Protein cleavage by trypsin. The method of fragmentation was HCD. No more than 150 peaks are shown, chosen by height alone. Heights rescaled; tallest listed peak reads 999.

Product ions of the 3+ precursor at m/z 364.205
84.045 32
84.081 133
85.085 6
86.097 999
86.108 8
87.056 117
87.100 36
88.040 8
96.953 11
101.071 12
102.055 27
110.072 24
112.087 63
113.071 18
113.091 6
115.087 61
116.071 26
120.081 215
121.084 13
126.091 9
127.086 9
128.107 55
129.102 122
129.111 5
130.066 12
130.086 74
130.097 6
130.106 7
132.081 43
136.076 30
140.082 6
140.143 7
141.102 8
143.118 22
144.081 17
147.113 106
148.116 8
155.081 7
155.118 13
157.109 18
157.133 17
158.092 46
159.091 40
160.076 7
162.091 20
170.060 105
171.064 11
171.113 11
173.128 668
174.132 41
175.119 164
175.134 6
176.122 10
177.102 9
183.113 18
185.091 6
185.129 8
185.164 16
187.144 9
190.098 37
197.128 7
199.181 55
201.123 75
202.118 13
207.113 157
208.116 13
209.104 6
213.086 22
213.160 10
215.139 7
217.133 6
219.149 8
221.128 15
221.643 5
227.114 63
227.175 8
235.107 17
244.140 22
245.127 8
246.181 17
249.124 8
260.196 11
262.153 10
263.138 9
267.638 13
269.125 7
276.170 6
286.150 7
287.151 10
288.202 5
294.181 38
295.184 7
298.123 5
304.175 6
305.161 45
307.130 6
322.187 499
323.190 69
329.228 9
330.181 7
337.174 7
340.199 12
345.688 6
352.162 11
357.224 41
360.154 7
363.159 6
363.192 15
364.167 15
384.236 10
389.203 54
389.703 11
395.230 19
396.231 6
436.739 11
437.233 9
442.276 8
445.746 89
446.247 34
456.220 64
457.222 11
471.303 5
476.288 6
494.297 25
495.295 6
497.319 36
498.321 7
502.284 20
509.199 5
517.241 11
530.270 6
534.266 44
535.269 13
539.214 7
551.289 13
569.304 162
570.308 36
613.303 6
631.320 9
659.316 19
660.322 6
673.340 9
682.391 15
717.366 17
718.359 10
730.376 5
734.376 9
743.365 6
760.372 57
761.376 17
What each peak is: 86.097 -> immonium L/I, 87.100 -> immonium L/I M+1, 88.040 -> immonium D, 112.087 -> immonium R-NH3, 113.091 -> immonium R-NH3 M+1, 120.081 -> immonium F, 121.084 -> immonium F M+1, 157.109 -> y1-H2O, 158.092 -> y1-NH3, 173.128 -> a2, 174.132 -> a2 M+1, 175.119 -> y1, 175.134 -> a2 M+2, 176.122 -> y1 M+1, 183.113 -> b2-H2O, 185.091 -> int PD-CO, 199.181 -> int LI-CO, 201.123 -> b2, 213.086 -> int PD, 227.175 -> int LI, 244.140 -> int SR, 267.638 -> y4(2+), 304.175 -> y2-H2O, 305.161 -> y2-NH3, 322.187 -> y2, 323.190 -> y2 M+1, 337.174 -> y5-NH3(2+), 345.688 -> y5(2+), 357.224 -> int ISR, 360.154 -> int PDF, 389.203 -> y6(2+), 389.703 -> y6(2+) M+1, 436.739 -> y7-H2O(2+), 437.233 -> y7-NH3(2+), 445.746 -> y7(2+), 446.247 -> y7(2+) M+1, 456.220 -> int SRPD, 457.222 -> int SRPD M+1, 502.284 -> y8(2+), 517.241 -> y4-NH3, 534.266 -> y4, 535.269 -> y4 M+1, 673.340 -> y5-NH3, 760.372 -> y6-NH3, 761.376 -> y6-NH3 M+1
Suggested sequence: SLISRPDFR
Est. probability: 0.99
PTMs: none
Chemical formula: C48H79N15O14
Monoisotopic mass: 1089.5931 Da
Bonds covered: 7 of 8
Stretches of unproven order: P6-D7